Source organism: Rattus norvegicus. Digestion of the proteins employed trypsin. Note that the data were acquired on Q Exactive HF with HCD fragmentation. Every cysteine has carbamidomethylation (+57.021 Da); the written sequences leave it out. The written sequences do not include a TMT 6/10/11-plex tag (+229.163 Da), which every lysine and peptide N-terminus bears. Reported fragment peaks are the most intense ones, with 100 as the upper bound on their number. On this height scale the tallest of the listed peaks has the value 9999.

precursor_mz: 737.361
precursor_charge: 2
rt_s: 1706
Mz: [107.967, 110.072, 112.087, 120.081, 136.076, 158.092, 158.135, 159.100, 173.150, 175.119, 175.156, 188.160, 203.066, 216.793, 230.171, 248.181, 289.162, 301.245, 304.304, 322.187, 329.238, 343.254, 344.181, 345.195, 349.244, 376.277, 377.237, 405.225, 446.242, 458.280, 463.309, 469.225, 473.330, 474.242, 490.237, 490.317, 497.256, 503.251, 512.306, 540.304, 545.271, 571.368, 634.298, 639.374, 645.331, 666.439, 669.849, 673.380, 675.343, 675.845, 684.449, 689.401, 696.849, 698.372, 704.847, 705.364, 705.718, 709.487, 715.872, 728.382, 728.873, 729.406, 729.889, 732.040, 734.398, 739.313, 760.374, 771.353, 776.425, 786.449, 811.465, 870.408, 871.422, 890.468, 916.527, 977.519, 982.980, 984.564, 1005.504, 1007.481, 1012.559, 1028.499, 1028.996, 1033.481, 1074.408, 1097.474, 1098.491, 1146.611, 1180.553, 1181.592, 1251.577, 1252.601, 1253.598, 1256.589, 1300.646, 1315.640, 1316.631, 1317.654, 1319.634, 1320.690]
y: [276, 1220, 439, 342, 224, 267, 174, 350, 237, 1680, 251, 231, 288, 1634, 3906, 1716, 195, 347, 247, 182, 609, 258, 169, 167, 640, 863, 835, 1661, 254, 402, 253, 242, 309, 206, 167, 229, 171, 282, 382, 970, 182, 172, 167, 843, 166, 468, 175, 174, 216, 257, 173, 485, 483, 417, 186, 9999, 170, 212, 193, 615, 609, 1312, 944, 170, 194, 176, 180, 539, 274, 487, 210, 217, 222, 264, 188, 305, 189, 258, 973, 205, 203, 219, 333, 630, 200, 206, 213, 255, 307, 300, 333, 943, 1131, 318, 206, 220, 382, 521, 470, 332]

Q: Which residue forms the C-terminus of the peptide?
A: R, that is, arginine.

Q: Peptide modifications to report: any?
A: Yes, specifically oxidation on M7.

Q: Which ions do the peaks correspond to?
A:
y1 +R: 175.119
y2 +F: 322.187
y3 +M[Oxidation]: 469.225
y8: 1097.474
b1 +F: 377.237
b2 +Y: 540.304
b3 +V: 639.374
b4 +H: 776.425
b5 +N: 890.468
b6 +D: 1005.504
b6(2+): 503.251
y1-17: 158.092
y3-64: 405.225
y6-64: 771.353
y8-64: 1033.481
a1: 349.244
a2: 512.306
p-64(2+): 705.364
imm(H): 110.072
imm(R-17): 112.087
imm(F): 120.081
imm(Y): 136.076
intact tag: 230.171

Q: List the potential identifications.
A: FYVHNDM[Oxidation]FR, 0.99

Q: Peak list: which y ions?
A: y1, y2, y3 and y8.

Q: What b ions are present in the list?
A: b1, b2, b3, b4, b5 and b6.